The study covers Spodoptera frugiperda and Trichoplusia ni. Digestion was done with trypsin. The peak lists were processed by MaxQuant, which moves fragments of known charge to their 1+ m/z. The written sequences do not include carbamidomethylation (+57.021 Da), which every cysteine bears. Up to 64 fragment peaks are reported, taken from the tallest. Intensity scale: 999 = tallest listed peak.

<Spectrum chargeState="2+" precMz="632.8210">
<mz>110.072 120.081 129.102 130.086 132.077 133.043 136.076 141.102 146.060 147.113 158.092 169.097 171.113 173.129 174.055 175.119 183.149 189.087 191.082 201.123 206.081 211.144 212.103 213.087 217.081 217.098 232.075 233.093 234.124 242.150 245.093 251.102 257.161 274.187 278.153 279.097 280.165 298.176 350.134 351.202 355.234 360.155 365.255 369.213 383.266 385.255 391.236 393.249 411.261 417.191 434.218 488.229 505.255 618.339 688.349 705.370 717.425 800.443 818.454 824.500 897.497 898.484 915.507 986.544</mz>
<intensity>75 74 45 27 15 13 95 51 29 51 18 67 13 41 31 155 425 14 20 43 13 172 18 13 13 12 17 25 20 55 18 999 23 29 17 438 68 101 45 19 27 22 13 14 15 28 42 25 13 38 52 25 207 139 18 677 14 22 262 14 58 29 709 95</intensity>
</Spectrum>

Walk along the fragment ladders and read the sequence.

The precursor appears at m/z 632.8210 with charge 2+; its neutral mass is 1263.627 Da.

y series, C-terminal residue first, counted from water plus a proton (19.018):
y1 175.119: +156.101 = R
y2 274.187: +99.068 = V
y3 434.218: +160.031 = C(+57.02)
y4 505.255: +71.037 = A
y5 618.339: +113.084 = L/I
y6 705.370: +87.031 = S
y7 818.454: +113.084 = L/I
y8 915.507: +97.053 = P
y9 986.544: +71.037 = A
From the last y ion up to MH+: 278.09 = a gap that fits D + Y, or F + M, or M + M(+15.99) (order open)

In the b series, reading runs from the N-terminus and begins at a proton (1.007):
b2 279.097: +278.090 = a gap that fits D + Y, or F + M, or M + M(+15.99) (order open)
b3 350.134: +71.037 = A

So far the sequence reads <gap 278.090>APLSLACVR, with masses in place of the unread parts. L is written for L/I.

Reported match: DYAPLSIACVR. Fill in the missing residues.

DY weighs 278.090, for the gap of 278.090.
The peptide's calculated mass is 1263.628 Da.

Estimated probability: 99%
Peak identities: imm(C(cam)) 133.043 | imm(Y) 136.076 | int(AP-CO) 141.102 | y1-NH3+ 158.092 | int(AP) 169.097 | int(LS-CO) 173.129 | y1+ 175.119 | int(PL-CO) 183.149 | int(LS) 201.123 | int(PL) 211.144 | int(AC) 232.075 | a2+ 251.102 | y2-NH3+ 257.161 | y2+ 274.187 | b2+ 279.097 | int(PLS-H2O) 280.165 | int(PLS) 298.176 | b3+ 350.134 | int(APLS) 369.213 | int(PLSI) 411.261 | y3-NH3+ 417.191 | y3+ 434.218 | y4-NH3+ 488.229 | y4+ 505.255 | y5+ 618.339 | y6-NH3+ 688.349 | y6+ 705.370 | y7-H2O+ 800.443 | y7+ 818.454 | y8-H2O+ 897.497 | y8-NH3+ 898.484 | y8+ 915.507 | y9+ 986.544